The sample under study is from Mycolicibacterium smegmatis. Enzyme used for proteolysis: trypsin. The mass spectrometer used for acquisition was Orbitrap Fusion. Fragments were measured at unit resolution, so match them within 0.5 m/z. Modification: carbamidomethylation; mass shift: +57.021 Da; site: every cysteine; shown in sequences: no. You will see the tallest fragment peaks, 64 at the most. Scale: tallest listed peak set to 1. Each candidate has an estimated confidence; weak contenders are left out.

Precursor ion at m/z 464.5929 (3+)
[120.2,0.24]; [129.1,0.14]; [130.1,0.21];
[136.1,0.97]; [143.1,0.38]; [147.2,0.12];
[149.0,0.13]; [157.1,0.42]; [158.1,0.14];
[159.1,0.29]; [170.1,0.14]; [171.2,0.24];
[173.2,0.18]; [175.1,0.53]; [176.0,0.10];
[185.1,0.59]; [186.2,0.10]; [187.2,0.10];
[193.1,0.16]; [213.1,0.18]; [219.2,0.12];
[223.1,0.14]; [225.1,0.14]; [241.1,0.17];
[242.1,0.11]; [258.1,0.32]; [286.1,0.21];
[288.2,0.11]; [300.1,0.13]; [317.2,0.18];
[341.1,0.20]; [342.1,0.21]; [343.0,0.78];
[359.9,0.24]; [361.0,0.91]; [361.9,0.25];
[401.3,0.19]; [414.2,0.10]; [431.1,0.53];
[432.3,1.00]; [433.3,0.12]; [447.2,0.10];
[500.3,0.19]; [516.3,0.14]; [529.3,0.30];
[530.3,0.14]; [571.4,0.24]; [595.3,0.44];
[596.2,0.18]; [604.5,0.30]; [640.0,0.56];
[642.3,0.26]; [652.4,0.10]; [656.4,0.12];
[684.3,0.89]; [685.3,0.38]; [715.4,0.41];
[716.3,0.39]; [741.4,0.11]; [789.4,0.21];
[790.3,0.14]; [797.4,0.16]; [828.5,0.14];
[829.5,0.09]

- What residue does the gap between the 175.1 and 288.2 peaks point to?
  Here the gap is 113.1, a match for leucine or isoleucine (L/I) with its residue mass of 113.1.

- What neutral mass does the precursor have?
  Neutral mass = 3 × (m/z − 1.00728) = 1390.757 Da.

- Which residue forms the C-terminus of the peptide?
  Arginine [R].

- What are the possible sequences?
  LAIRDDIYGSLR
Est. probability: 0.99

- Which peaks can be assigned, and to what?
  136.1	immonium Y
157.1	a2 or y1-H2O
175.1	y1
185.1	b2
288.2	y2
343.0	b6++
414.2	y4-H2O
432.3	y4
433.3	y4 13C
595.3	y5
596.2	y5 13C
604.5	y10++
640.0	y11++
684.3	b6
685.3	b6 13C

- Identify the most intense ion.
  The peak at m/z 432.3 is the ion y4, which here means the last 4 residues (GSLR), charge 1+.

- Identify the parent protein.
  NAD-specific glutamate dehydrogenase (gdh, A0R1C2), residues 1511 to 1522.